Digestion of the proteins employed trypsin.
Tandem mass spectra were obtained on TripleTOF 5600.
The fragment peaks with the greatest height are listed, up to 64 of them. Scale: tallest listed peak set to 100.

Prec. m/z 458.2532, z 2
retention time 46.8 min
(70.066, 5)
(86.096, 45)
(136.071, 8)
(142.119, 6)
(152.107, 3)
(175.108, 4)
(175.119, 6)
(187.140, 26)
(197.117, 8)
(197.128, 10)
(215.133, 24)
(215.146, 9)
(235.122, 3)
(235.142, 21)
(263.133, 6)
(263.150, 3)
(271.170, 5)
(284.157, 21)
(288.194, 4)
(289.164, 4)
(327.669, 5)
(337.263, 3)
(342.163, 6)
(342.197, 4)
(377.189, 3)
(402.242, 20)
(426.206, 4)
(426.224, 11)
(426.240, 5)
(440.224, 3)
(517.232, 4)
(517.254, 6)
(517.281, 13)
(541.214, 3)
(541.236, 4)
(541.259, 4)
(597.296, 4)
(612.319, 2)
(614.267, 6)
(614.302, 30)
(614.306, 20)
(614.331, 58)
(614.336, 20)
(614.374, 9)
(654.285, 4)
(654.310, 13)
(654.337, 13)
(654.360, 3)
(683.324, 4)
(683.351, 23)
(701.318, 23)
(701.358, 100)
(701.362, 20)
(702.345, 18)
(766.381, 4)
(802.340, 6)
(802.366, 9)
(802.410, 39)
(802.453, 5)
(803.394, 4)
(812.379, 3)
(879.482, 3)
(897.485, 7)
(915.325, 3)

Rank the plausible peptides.
1. LTSPDNIR	0.99

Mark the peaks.
70.07 = Imm-P; 86.10 = Imm-L/I; 175.12 = y(1); 187.14 = a(2); 197.13 = b(2)-H2O; 215.13 = b(2); 271.17 = y(2)-NH3; 284.16 = b(3)-H2O; 288.19 = y(2); 402.24 = y(3); 517.28 = y(4); 597.30 = y(5)-NH3; 614.33 = y(5); 683.35 = y(6)-H2O; 701.36 = y(6); 802.41 = y(7)

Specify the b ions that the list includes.
b2.

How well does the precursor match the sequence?
The calculated value is m/z 458.2483, and the resulting error is +10.6 ppm.

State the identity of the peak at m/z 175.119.
m/z 175.119 is y(1): the last residue (R), charge 1+.

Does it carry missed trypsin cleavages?
No missed cleavages.